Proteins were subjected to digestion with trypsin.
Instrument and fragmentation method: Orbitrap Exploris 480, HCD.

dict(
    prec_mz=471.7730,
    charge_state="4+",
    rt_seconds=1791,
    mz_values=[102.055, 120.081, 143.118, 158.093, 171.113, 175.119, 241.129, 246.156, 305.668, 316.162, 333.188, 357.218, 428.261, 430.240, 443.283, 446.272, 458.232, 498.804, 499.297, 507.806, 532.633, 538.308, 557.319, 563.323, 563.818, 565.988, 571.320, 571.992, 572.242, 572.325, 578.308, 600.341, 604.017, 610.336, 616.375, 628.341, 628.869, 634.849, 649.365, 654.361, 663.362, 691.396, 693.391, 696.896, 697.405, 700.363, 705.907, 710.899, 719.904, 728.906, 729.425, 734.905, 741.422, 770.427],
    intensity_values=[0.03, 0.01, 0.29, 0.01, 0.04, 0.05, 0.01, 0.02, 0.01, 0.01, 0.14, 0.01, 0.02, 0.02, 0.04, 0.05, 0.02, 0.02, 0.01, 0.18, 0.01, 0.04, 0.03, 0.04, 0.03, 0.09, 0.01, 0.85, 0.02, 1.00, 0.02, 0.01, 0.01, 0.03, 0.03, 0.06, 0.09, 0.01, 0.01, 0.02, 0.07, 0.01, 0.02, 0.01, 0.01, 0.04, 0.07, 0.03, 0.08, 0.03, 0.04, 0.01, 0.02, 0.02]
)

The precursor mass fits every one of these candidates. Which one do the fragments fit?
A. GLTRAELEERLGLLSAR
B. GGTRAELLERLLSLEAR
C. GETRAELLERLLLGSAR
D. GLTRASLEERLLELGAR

Option A. b and y ions matched to peaks: 22 for A, 2 for B, 9 for C and 10 for D.

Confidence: 99%
Annotated peaks:
175.12: y1
246.16: y2
333.19: y3
446.27: y4
616.38: y6
443.28: y8++
507.81: y9++
572.33: y10++
628.87: y11++
693.39: y12++
728.91: y13++
538.31: y14+++
571.99: y15+++
171.11: b2
428.26: b4
499.30: b5
628.34: b6
741.42: b7
578.31: b10++
634.85: b11++
663.36: b12++
719.90: b13++
158.09: y1-NH3
316.16: y3-NH3
498.80: y9-H2O++
563.32: y10-H2O++
563.82: y10-NH3++
610.34: b6-H2O
305.67: b6-H2O++
654.36: b12-H2O++
710.90: b13-H2O++
143.12: a2
600.34: a6
458.23: internal TRAE
102.06: imm. E